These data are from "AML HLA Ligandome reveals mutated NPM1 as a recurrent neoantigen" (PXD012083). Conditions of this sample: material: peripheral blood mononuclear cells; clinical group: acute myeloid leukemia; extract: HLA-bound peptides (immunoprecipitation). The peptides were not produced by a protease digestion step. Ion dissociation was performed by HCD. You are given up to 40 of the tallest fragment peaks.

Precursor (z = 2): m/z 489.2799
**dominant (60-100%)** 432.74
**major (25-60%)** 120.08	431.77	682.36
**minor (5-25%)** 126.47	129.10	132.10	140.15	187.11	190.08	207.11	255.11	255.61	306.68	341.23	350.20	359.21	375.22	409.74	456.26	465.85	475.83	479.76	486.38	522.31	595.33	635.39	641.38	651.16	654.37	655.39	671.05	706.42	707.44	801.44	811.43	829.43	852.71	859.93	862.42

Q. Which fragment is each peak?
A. 132.10 y1; 522.31 y4; 635.39 y5; 706.42 y6; 431.77 y7^2+; 456.26 b4; 306.68 b5^2+; 350.20 b6^2+; 255.11 b2-17; 595.33 b5-17; 682.36 b6-17; 829.43 b7-17; 120.08 imm(F)

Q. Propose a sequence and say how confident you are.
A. DRALRSFL
Chance of being right: 0.99

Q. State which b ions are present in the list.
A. b4, b5 and b6.

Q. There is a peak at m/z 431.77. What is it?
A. m/z 431.77 is labelled y7^2+, which refers to the last 7 residues (RALRSFL), charge 2+.

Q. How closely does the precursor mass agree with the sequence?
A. Theoretical m/z 489.2800; mass error -0.2 ppm.